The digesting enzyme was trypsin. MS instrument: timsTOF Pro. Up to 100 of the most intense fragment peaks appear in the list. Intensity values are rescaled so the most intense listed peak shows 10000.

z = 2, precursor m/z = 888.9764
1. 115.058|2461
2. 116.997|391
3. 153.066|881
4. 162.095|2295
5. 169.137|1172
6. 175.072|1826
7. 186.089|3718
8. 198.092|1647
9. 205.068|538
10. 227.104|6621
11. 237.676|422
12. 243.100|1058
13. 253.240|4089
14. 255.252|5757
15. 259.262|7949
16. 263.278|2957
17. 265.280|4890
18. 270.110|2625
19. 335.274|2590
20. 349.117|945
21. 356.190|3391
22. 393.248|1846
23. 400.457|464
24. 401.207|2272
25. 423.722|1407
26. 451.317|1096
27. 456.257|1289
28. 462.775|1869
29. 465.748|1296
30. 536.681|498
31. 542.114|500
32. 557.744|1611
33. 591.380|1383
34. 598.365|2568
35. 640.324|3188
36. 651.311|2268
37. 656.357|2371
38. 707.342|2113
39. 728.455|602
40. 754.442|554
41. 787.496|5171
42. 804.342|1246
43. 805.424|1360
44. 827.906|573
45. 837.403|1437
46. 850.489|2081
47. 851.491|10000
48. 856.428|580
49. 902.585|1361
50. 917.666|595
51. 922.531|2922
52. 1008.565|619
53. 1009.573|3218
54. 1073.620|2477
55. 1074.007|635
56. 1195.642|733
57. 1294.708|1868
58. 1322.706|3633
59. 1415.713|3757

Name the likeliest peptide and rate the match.
[Acetyl]-AELVQGQSAPVGM[Oxidation]K[TMTpro] (confident, 99%)

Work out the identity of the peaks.
451.317 y1, 598.365 y2, 754.442 y4, 851.491 y5, 922.531 y6, 1009.573 y7, 1322.706 y10, 243.100 b2, 640.324 b6, 591.380 y3-CH4SO, 787.496 y5-CH4SO, 1073.620 y8-CH4SO, 837.403 b8-H2O

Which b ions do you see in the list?
b2 and b6.

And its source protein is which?
Far upstream element-binding protein 3 isoform X3 (Fubp3, A0A9J7G9H8), residues 2 to 15.